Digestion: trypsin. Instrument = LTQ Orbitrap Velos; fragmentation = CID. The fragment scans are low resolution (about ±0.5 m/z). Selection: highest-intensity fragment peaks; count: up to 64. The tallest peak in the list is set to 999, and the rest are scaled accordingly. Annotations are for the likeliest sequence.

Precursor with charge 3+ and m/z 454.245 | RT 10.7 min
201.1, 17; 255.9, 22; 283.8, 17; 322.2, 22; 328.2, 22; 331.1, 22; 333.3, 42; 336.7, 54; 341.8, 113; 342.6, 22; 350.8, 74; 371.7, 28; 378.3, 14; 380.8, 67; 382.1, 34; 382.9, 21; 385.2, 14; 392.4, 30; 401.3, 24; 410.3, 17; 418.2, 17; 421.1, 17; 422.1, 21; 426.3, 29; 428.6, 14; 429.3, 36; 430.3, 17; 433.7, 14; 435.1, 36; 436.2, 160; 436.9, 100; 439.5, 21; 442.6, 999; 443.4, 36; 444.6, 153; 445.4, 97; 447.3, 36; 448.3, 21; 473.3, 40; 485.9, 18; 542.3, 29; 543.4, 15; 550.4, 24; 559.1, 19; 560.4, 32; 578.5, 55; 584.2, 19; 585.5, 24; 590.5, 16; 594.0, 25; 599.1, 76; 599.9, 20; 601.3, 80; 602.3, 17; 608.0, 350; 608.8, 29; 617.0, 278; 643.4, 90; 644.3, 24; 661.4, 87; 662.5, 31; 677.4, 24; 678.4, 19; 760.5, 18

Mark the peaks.
447.3: y_3 +YHK | 560.4: y_4 +I | 661.4: y_5 +T | 760.5: y_6 +V | 380.8: y_6^2 | 444.6: y_7^2 +K | 617.0: y_10^2 +DND | 473.3: b_4 | 601.3: b_5 +K | 350.8: b_6^2 +V | 401.3: b_7^2 +T | 608.0: b_10^2 +IYH | 429.3: y_3-H2O | 643.4: y_5-H2O | 341.8: b_6-H2O^2 | 436.2: y_7-NH3^2 or y_7-H2O^2 | 602.3: b_5 iso1 | 662.5: y_5 iso1

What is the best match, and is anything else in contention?
- KDNDKVTIYHK - almost certain, 99%